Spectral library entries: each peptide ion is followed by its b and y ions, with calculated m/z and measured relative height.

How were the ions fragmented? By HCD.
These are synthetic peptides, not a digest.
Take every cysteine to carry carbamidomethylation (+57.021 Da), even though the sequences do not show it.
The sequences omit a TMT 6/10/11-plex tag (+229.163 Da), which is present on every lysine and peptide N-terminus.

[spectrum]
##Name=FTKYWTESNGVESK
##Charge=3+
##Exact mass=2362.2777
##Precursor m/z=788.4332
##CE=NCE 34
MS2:
376.276 ... 479 y1
377.239 ... 208 b1
418.276 ... 270 b3++
463.308 ... 697 y2
499.807 ... 406 b4++
592.350 ... 999 y3
592.847 ... 552 b5++
643.371 ... 500 b6++
691.419 ... 198 y4
707.892 ... 759 b7++
748.440 ... 583 y5
751.408 ... 375 b8++
808.430 ... 541 b9++
835.544 ... 114 b3
836.940 ... 739 b10++
862.483 ... 270 y6
886.475 ... 250 b11++
943.507 ... 83 y12++
949.515 ... 437 y7
950.996 ... 125 b12++
994.030 ... 177 y13++
994.512 ... 135 b13++
1078.558 ... 135 y8
1179.605 ... 135 y9

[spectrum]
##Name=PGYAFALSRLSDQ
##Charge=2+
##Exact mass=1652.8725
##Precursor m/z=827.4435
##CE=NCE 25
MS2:
147.076 ... 30 y1
262.103 ... 20 y2
384.244 ... 20 b2
547.308 ... 40 b3
596.837 ... 40 b9++
618.345 ... 40 b4
653.379 ... 20 b10++
696.896 ... 30 b11++
705.353 ... 10 y6
754.409 ... 999 b12++
765.413 ... 20 b5
818.437 ... 120 y7
836.450 ... 20 b6
889.474 ... 20 y8
949.534 ... 20 b7
1036.542 ... 30 y9
1107.579 ... 30 y10
1270.643 ... 10 y11

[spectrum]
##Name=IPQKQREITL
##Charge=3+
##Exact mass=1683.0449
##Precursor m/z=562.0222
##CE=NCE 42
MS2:
132.102 ... 110 y1
233.150 ... 170 y2
343.254 ... 999 b1
440.307 ... 20 b2
463.315 ... 250 b4++
527.345 ... 120 b5++
568.366 ... 40 b3
622.880 ... 20 y8++
631.377 ... 40 y5
671.406 ... 440 y9++
759.436 ... 20 y6
1341.805 ... 20 y9

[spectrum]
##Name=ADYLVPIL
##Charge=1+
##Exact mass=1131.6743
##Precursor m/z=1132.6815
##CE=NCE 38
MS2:
245.186 ... 10 y2
301.207 ... 100 b1
342.239 ... 30 y3
416.234 ... 999 b2
579.298 ... 969 b3
692.382 ... 679 b4
791.450 ... 110 b5

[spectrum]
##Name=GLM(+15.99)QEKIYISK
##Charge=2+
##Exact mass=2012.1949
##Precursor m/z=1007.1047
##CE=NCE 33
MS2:
287.192 ... 140 b1
376.276 ... 599 y1
400.276 ... 220 b2
463.308 ... 999 y2
576.392 ... 300 y3
605.402 ... 220 y6++
637.881 ... 200 b7++
733.953 ... 170 y8++
739.455 ... 450 y4
775.954 ... 230 b9++
804.412 ... 110 b5
807.470 ... 160 y9++
852.539 ... 290 y5
1161.670 ... 100 b6
1209.797 ... 210 y6
1437.818 ... 140 b8
1550.902 ... 160 b9

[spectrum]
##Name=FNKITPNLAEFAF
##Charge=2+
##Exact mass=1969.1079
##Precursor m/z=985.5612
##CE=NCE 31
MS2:
166.086 ... 30 y1
237.123 ... 40 y2
377.239 ... 30 b1
384.192 ... 20 y3
491.282 ... 10 b2
637.387 ... 200 b7++
693.929 ... 350 b8++
729.448 ... 410 b9++
793.969 ... 999 b10++
848.539 ... 40 b3
867.503 ... 410 b11++
903.022 ... 230 b12++
908.451 ... 30 y8
961.624 ... 70 b4
1062.671 ... 130 b5
1273.767 ... 10 b7
1386.851 ... 10 b8
1457.888 ... 10 b9
1586.931 ... 10 b10

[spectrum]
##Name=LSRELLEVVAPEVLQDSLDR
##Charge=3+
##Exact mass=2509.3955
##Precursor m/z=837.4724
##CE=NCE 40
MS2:
175.119 ... 460 y1
290.146 ... 30 y2
293.697 ... 40 b3++
343.254 ... 40 b1
358.219 ... 70 b4++
403.230 ... 30 y3
414.761 ... 60 b5++
430.286 ... 20 b2
471.303 ... 100 b6++
490.262 ... 500 y4
535.824 ... 999 b7++
585.358 ... 500 b8++
605.289 ... 100 y5
634.892 ... 300 b9++
670.411 ... 210 b10++
715.430 ... 20 b4
718.937 ... 10 b11++
733.348 ... 140 y6
783.459 ... 100 b12++
832.993 ... 20 b13++
846.432 ... 210 y7
941.598 ... 40 b6
945.500 ... 210 y8
1070.641 ... 360 b7
1074.543 ... 120 y9
1169.709 ... 160 b8
1171.595 ... 420 y10
1242.632 ... 150 y11
1268.778 ... 80 b9
1339.815 ... 60 b10
1341.701 ... 70 y12
1440.769 ... 30 y13
1565.910 ... 10 b12

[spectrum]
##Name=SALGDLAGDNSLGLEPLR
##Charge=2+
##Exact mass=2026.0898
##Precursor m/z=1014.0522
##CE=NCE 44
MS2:
175.119 ... 609 y1
288.203 ... 40 y2
317.202 ... 709 b1
385.256 ... 709 y3
388.239 ... 639 b2
501.323 ... 240 b3
514.298 ... 50 y4
558.345 ... 120 b4
627.382 ... 50 y5
673.372 ... 999 b5
684.404 ... 70 y6
786.456 ... 230 b6
797.488 ... 80 y7
857.493 ... 170 b7
884.520 ... 60 y8
914.514 ... 50 b8
998.563 ... 470 y9
1029.541 ... 130 b9
1143.584 ... 50 b10
1170.611 ... 60 y11
1230.616 ... 30 b11
1241.648 ... 100 y12
1354.733 ... 200 y13
1400.722 ... 30 b13
1469.759 ... 30 y14
1526.781 ... 40 y15
1639.865 ... 20 y16